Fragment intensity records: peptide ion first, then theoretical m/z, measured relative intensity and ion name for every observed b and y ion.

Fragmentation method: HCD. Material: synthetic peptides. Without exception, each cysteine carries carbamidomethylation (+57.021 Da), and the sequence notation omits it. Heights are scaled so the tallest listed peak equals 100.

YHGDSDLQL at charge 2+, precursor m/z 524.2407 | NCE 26
132.10|21% (y1+);260.16|12% (y2+);301.13|7% (b2+);338.12|7% (b6++);358.15|1% (b3+);373.24|1% (y3+);394.66|25% (b7++);458.69|8% (b8++);473.18|3% (b4+);560.21|3% (b5+)
675.24|100% (b6+);788.32|87% (b7+);916.38|42% (b8+)

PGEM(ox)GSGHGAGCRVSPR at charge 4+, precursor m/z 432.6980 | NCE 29
155.08|7% (b2+);175.12|3% (y1+);272.17|2% (y2+);284.12|5% (b3+);359.20|4% (y3+);366.19|21% (y10+++);385.15|9% (b8++);385.19|4% (y11+++);413.66|5% (b9++);414.20|3% (y12+++)
416.22|4% (y7++);424.17|3% (b13+++);451.73|8% (y8++);480.25|100% (y9++);482.22|18% (y14+++);525.24|5% (y15+++);544.24|50% (y16+++);548.78|9% (y10++);577.29|15% (y11++);620.80|4% (y12++)
649.31|23% (y13++);722.83|9% (y14++)

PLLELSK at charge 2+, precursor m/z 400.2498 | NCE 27
147.11|13% (y1+);211.14|36% (b2+);234.14|20% (y2+);324.23|6% (b3+);347.23|19% (y3+);453.27|11% (b4+);476.27|16% (y4+);566.35|4% (b5+);589.36|100% (y5+);653.39|2% (b6+)
702.44|71% (y6+)

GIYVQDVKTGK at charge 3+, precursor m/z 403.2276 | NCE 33
147.11|29% (y1+);171.11|36% (b2+);204.13|45% (y2+);266.68|17% (y5++);305.18|98% (y3+);334.18|5% (b3+);388.22|14% (y7++);433.28|76% (y4+);437.75|21% (y8++);532.35|61% (y5+)
647.37|100% (y6+);775.43|99% (y7+);874.50|21% (y8+)

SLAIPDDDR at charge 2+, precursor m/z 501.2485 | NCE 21
175.12|1% (y1+);201.12|15% (b2+);272.16|48% (b3+);290.15|2% (y2+);309.13|6% (y5++);365.67|3% (y6++);385.24|20% (b4+);401.19|1% (y7++);405.17|1% (y3+);457.73|1% (y8++)
482.30|1% (b5+);520.20|1% (y4+);617.25|100% (y5+);730.34|10% (y6+);801.37|27% (y7+)

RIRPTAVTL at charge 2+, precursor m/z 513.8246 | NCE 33
132.10|28% (y1+);233.15|100% (y2+);262.18|1% (b4++);270.19|3% (b2+);312.70|9% (b5++);332.22|2% (y3+);348.22|30% (b6++);397.75|55% (b7++);435.77|7% (y8++);448.28|69% (b8++)
601.36|12% (y6+);695.43|6% (b6+);757.46|7% (y7+);794.50|10% (b7+);870.54|15% (y8+)

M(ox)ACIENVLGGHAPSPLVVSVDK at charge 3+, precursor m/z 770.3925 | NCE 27
147.11|11% (y1+);219.08|41% (b2+);379.11|42% (b3+);492.19|8% (b4+);547.31|9% (y5+);599.77|10% (b11++);635.29|21% (b12++);681.87|21% (y14++);738.41|37% (y15++);834.35|9% (b7+)
844.97|27% (y17++);909.49|67% (y18++);966.03|68% (y19++);1040.60|66% (y10+);1046.05|100% (y20++);1081.57|24% (y21++);1111.64|11% (y11+);1248.69|10% (y12+)

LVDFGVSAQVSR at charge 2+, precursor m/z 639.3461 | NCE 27
175.12|3% (y1+);213.16|32% (b2+);262.15|7% (y2+);328.19|43% (b3+);361.22|5% (y3+);475.26|3% (b4+);475.76|3% (y9++);489.28|8% (y4+);532.28|11% (b5+);533.27|4% (y10++)
560.32|15% (y5+);582.80|1% (y11++);631.34|6% (b6+);647.35|73% (y6+);718.38|1% (b7+);746.42|22% (y7+);803.44|69% (y8+);917.47|1% (b9+);950.51|35% (y9+);1016.54|1% (b10+)
1065.53|100% (y10+);1164.60|4% (y11+)

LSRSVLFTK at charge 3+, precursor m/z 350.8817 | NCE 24
147.11|9% (y1+);179.12|1% (b3++);198.12|1% (y3++);201.12|1% (b2+);222.63|1% (b4++);248.16|11% (y2+);254.66|3% (y4++);272.17|2% (b5++);328.71|1% (b6++);357.22|1% (b3+)
395.23|20% (y3+);402.24|4% (b7++);425.76|4% (y7++);444.26|3% (b4+);452.77|1% (b8++);469.28|100% (y8++);508.31|12% (y4+);543.32|22% (b5+);607.38|1% (y5+);656.41|3% (b6+)
694.41|1% (y6+);803.48|1% (b7+)